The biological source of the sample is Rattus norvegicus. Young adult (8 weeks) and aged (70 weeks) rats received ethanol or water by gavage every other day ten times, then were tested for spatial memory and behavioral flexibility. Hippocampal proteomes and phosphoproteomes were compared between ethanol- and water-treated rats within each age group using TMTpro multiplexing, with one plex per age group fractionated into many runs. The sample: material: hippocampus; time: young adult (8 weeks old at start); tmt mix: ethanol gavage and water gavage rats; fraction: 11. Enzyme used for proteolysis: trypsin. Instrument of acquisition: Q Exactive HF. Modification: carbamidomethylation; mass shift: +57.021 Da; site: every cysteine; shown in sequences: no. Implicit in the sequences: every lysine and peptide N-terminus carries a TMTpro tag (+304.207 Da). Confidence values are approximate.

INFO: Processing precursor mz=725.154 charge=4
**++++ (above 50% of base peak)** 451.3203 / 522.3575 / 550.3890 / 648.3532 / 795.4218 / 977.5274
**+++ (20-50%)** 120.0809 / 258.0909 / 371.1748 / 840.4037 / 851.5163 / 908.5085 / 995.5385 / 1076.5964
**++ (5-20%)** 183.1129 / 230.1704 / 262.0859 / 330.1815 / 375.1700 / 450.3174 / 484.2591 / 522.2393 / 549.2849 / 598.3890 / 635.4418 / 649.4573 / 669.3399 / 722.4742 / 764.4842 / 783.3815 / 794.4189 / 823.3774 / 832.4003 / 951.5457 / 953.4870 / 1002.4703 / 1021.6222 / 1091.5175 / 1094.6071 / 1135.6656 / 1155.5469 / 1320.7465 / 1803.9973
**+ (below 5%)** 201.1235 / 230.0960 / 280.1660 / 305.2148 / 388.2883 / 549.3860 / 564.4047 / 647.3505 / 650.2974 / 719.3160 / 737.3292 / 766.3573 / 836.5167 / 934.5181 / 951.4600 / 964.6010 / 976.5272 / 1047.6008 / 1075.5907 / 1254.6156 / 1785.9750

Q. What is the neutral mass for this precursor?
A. Using (m/z − 1.00728) × 4, the mass is 2896.587 Da.

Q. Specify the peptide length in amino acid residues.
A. The peptide is 21 residues long.

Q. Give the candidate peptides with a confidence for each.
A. EDVFLSVPCILGQNGISDVVK
Reliability: 99%

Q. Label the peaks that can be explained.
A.
120.0809	imm(F)
183.1129	internal LS-18
201.1235	internal LS
230.0960	internal PC-28
258.0909	internal PC
305.2148	whole tag
371.1748	internal PCI
451.3203	y1
484.2591	internal PCIL
549.2849	b2
550.3890	y2
648.3532	b3
649.4573	y3
669.3399	internal PCILGQ
764.4842	y4
795.4218	b4
851.5163	y5
908.5085	b5
964.6010	y6
977.5274	b6-18
995.5385	b6
1021.6222	y7
1076.5964	b7-18
1094.6071	b7
1135.6656	y8
1320.7465	y10
1785.9750	y14-18
1803.9973	y14

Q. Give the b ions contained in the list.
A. b2, b3, b4, b5, b6 and b7.

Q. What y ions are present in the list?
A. y1, y2, y3, y4, y5, y6, y7, y8, y10 and y14.

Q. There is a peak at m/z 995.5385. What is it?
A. At m/z 995.5385 the ion is b6, which denotes the first 6 residues (EDVFLS), charge 1+.